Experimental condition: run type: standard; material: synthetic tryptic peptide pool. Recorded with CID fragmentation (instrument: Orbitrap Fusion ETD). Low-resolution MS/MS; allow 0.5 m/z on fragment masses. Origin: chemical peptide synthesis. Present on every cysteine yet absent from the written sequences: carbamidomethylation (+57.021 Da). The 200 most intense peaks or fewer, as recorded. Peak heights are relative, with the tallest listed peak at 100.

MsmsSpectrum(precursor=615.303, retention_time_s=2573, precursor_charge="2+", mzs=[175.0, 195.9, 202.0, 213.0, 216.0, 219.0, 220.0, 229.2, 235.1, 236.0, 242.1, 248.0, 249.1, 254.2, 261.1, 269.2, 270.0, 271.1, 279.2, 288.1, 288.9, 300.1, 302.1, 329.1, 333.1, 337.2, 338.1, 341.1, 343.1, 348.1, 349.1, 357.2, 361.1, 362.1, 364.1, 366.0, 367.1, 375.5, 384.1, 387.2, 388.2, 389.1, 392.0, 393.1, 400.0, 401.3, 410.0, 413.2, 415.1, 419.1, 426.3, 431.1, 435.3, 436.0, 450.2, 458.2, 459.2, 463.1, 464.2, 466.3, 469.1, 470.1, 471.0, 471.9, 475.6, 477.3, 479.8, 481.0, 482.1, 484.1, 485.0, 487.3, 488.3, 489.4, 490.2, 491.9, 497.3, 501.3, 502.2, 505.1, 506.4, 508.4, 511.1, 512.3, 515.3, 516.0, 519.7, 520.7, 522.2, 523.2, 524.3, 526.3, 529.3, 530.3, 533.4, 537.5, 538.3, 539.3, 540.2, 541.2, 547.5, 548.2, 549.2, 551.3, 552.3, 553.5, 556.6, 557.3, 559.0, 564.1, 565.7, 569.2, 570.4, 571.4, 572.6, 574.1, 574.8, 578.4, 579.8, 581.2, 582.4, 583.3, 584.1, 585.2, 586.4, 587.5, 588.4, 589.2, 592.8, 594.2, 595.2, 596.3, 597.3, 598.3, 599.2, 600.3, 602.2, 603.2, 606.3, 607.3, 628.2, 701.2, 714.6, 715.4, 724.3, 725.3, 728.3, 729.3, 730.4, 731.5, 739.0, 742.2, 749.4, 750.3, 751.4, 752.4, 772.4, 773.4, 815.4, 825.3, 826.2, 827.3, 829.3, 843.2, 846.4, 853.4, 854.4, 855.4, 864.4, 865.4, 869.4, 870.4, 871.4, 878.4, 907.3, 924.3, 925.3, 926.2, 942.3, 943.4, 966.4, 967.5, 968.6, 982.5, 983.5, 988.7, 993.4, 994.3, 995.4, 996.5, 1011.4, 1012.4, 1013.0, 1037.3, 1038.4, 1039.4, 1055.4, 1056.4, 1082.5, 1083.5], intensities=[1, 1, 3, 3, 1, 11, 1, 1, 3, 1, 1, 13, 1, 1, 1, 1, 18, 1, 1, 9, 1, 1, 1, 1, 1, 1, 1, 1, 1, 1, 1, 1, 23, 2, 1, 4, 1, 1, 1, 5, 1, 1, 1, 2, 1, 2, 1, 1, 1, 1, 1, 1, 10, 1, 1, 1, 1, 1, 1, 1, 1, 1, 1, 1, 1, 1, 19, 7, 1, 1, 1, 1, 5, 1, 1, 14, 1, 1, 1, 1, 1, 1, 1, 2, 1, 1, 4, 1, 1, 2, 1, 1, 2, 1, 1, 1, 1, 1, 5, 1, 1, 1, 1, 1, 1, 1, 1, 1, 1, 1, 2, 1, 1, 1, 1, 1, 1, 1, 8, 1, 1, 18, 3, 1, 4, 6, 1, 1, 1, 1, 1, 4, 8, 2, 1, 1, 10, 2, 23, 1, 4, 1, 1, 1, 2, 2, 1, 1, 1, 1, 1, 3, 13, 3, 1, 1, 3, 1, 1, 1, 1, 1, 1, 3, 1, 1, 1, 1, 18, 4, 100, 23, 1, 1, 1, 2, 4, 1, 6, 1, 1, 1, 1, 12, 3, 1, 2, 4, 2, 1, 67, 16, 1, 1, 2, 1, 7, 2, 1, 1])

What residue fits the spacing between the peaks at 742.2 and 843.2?
Peak-to-peak difference 101.0; matches threonine (T), residue mass 101.0.

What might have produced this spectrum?
AM(+15.99)FDFNTVLR (prob. 99%)

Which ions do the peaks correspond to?
202.0,b2-NH3
219.0,b2
270.0,y2-H2O
288.1,y2
366.0,b3
367.1,b3 isotope
387.2,y3
388.2,y3 isotope
488.3,y4
489.4,y4 isotope
579.8,y9++
602.2,y5
603.2,y5 isotope
606.3,precursor-H2O++
628.2,b5
725.3,b6-NH3
742.2,b6
749.4,y6
750.3,y6 isotope
843.2,b7
864.4,y7
865.4,y7 isotope
925.3,b8-NH3
926.2,b8-NH3 isotope
942.3,b8
943.4,b8 isotope
994.3,y8-NH3
995.4,y8-NH3 isotope
1011.4,y8
1012.4,y8 isotope
1038.4,b9-NH3
1039.4,b9-NH3 isotope
1055.4,b9
1056.4,b9 isotope

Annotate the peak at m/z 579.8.
At m/z 579.8: y9++, corresponding to the last 9 residues (MFDFNTVLR), charge 2+.

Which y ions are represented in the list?
y2, y3, y4, y5, y6, y7, y8 and y9.